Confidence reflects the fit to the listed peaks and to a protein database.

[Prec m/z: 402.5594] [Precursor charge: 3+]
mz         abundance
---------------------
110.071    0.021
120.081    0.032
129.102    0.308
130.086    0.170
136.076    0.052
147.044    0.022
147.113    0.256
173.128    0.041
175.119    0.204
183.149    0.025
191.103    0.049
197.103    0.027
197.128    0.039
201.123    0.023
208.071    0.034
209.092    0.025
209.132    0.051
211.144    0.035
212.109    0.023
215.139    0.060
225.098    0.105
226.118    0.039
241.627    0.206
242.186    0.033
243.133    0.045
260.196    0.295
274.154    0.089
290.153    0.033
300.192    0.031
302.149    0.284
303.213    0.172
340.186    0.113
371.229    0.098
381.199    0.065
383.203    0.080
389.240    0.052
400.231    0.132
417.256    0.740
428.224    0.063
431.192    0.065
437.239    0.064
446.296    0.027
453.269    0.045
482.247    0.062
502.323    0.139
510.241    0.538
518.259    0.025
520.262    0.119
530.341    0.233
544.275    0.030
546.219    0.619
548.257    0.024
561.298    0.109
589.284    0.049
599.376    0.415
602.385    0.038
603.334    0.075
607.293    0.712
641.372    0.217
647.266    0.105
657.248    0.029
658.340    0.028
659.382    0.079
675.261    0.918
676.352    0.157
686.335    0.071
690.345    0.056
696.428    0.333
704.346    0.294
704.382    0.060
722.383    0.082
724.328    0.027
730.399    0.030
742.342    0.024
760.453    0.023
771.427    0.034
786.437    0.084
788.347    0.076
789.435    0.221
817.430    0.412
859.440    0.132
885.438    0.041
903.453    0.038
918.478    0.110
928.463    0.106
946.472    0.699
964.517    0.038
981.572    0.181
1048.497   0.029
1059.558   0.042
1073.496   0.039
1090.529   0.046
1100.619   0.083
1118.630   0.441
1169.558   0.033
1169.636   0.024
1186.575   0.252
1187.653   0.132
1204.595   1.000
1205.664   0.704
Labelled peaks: 607.293 -> b5, 1205.664 -> p, 946.472 -> b8, 510.241 -> b4, 1118.630 -> y9, 599.376 -> y5, 817.430 -> b7, 696.428 -> y6, 129.102 -> y1-H2O, 260.196 -> y2, 704.346 -> b6, 147.113 -> y1, 789.435 -> a7, 981.572 -> y8, 130.086 -> y1-NH3, 676.352 -> a6, 502.323 -> y4, 520.262 -> internal HREP, 340.186 -> internal PLE, 918.478 -> a8, 928.463 -> b8-H2O, 225.098 -> b2, 371.229 -> y3-H2O, 1100.619 -> y9-H2O, 383.203 -> internal REP, 603.334 -> p^2+, 686.335 -> b6-H2O, 381.199 -> b3, 437.239 -> internal EPPL, 482.247 -> a4, 389.240 -> y3, 191.103 -> b3^2+, 589.284 -> b5-H2O, 453.269 -> internal PLEL, 1059.558 -> b9, 242.186 -> y2-H2O, 300.192 -> y5^2+, 197.103 -> a2, 110.071 -> imm H
Sequence: SHREPPLELK
How sure: confident
Other contenders: none in contention
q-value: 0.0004
Source protein: Actin-related protein 2/3 complex subunit 2 (Arpc2, Q9CVB6)
Location: 201-210
Taxon: Mus musculus
Order not shown by the fragments: none

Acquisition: Sample source (organism): Mus musculus. Short-term expanded CD4+ T cells were lysed in n-dodecyl-β-maltoside buffer. Affinity purification was on Strep-Tactin beads with D-biotin elution, then tryptic digestion. Analysis was on an Orbitrap Fusion Lumos using DDA HCD for the spectral library and SWATH-MS for quantification. Sample details: material: CD4+ effector T cells; extract: Strep-Tactin affinity purification of PD-1 complexes. Proteins were digested with trypsin. Analysis was carried out on Orbitrap Fusion Lumos. Fragment peaks have been charge-reduced to 1+ wherever their charge could be determined.